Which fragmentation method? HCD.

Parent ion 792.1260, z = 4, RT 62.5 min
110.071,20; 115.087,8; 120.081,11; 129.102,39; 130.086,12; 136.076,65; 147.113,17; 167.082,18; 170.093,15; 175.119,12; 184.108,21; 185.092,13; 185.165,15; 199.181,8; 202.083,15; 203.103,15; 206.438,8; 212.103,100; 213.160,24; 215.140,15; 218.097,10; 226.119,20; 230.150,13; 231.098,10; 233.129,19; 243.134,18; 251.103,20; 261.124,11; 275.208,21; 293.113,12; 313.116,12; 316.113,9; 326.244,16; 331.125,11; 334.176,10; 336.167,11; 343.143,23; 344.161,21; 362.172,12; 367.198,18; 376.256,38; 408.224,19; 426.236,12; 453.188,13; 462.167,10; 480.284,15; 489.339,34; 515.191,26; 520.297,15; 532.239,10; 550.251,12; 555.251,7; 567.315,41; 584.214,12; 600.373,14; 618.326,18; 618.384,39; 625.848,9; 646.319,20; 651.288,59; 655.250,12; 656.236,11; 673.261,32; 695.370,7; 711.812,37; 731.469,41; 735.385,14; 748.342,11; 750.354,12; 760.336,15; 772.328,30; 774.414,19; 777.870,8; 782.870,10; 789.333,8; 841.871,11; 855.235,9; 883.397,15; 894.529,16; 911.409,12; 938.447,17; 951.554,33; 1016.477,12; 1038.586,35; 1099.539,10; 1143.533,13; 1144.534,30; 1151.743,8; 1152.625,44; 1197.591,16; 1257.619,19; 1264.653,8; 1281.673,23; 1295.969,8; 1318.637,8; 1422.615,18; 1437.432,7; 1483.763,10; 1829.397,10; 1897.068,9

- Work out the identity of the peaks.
  y1 +K (147.113), y2 +K (275.208), y3 +T (376.256), y4 +I (489.339), y5 +E (618.384), y6 +L (731.469), y7 +Y (894.529), y8 +G (951.554), y9 +S (1038.586), y10 +N (1152.625), y11 +E (1281.673), y13 +TT (1483.763), y20 2+ (1197.591), b2 +PN (212.103), b3 +M (343.143), b5 +GD (515.191), b7 +SA (673.261), b8 +V (772.328), b13 (1422.615), b13 2+ (711.812), b14 2+ +P (760.336), b15 2+ +Y (841.871), y1-H2O (129.102), y1-NH3 (130.086), y5-H2O (600.373), y11-NH3 (1264.653), b6-H2O (584.214), b7-H2O (655.250), b7-NH3 (656.236), b16-H2O 2+ (883.397), a2 (184.108), internal-TT-H2O (185.092), internal-NS (202.083), internal-TT (203.103), internal-IT (215.140), internal-TK (230.150), internal-TE (231.098), internal-PY-CO (233.129), internal-LE (243.134), internal-PY (261.124), internal-ENS-H2O (313.116), internal-ENS (331.125), internal-GYL (334.176), internal-PTH (336.167), internal-PYT-H2O (344.161), internal-PYT (362.172), internal-HWE (453.188), internal-PTHWE (651.288), internal-PTHWEP (748.342), Imm-H (110.071), Imm-Y (136.076)

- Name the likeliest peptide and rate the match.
  PNMGDSAVPTHWEPYTTENSGYLEITKK - 99%